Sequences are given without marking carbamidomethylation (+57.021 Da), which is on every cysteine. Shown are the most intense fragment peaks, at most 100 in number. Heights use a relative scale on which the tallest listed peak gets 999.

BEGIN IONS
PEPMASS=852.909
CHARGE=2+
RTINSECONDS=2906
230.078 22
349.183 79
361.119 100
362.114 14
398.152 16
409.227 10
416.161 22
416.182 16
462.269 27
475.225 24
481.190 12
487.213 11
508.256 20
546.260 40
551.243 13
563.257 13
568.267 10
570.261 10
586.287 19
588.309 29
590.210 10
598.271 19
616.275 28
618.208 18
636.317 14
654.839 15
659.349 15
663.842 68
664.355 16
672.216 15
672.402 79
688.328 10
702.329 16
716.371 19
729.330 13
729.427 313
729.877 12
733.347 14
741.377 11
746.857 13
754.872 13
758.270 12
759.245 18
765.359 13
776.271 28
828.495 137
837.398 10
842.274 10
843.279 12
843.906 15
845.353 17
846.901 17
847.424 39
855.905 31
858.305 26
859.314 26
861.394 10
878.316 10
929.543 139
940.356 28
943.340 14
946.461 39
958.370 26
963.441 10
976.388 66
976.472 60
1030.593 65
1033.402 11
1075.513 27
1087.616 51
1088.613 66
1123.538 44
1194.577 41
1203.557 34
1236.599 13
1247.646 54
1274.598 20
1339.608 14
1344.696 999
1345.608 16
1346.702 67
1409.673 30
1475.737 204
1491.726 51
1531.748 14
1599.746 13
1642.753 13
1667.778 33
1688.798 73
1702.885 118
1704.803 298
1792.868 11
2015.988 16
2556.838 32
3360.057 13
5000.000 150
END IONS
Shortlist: {"NDMPCGTTVGPIISSR": 0.65, "NDMPCGTTVGPILSSR": 0.35}
I/L variants: identical fragment masses.
Precursor neutral mass: 1703.803 Da
Matched peaks (first sequence):
mz,ion
349.183,y3 +SSR
462.269,y4 +I
672.402,y6 +PI
729.427,y7 +G
828.495,y8 +V
929.543,y9 +T
1030.593,y10 +T
1087.616,y11 +G
1247.646,y12 +C
1344.696,y13 +P
1475.737,y14 +M
230.078,b2 +ND
361.119,b3 +M
618.208,b5 +PC
776.271,b7 +GT
976.388,b9 +TV
1033.402,b10 +G
663.842,y13-H2O++
759.245,b7-NH3
859.314,b8-H2O
958.370,b9-H2O
1339.608,b13-NH3
590.210,a5
843.906,precursor-H2O++
1704.803,precursor
416.161,internal-PCGT
616.275,internal-PCGTTV
1088.613,y11 isotope

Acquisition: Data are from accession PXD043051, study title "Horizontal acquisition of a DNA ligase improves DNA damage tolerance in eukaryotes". Sample source (organism): Adineta vaga. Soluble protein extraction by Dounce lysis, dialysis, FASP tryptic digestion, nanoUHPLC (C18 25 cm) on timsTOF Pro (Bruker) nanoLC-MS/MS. The sample: material: whole animal soluble protein extract. Peptides were generated by digestion with trypsin. Tandem mass spectra were obtained on timsTOF Pro.